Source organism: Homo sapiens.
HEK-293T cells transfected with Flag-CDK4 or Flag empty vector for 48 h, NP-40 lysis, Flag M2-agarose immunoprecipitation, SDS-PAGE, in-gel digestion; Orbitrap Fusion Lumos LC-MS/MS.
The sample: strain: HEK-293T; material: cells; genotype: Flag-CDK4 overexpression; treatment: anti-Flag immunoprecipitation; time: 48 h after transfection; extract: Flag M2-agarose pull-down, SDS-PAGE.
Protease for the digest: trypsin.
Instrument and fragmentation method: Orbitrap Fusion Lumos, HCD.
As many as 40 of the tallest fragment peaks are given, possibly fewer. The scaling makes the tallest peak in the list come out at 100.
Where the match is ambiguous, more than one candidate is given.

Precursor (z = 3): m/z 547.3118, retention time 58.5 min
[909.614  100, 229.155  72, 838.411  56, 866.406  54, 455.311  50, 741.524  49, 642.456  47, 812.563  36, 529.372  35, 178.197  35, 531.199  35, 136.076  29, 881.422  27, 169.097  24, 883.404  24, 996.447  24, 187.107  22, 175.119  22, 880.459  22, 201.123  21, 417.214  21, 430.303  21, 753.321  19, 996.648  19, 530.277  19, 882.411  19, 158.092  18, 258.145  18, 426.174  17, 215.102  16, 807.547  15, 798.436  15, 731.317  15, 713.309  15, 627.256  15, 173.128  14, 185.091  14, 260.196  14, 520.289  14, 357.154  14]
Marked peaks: 260.196: y2 +LK; 430.303: y4 +GL; 529.372: y5 +V; 642.456: y6 +I; 741.524: y7 +V; 812.563: y8 +A; 909.614: y9 +P; 455.311: y9 2+; 996.648: y10 +S; 357.154: b4; 531.199: b5 +C[+71.0371]; 731.317: b7 +LS; 627.256: b6-NH3; 713.309: b7-H2O; 158.092: a2; 169.097: internal PA; 173.128: internal LS-CO; 185.091: internal SP; 201.123: internal LS
Peptide: NAGNC[+71.0371]LSPAVIVGLLK
Match confidence: 90%
Backbone bonds with an ion: 10 of 15
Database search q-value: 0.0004
Measured neutral mass: 1638.914 Da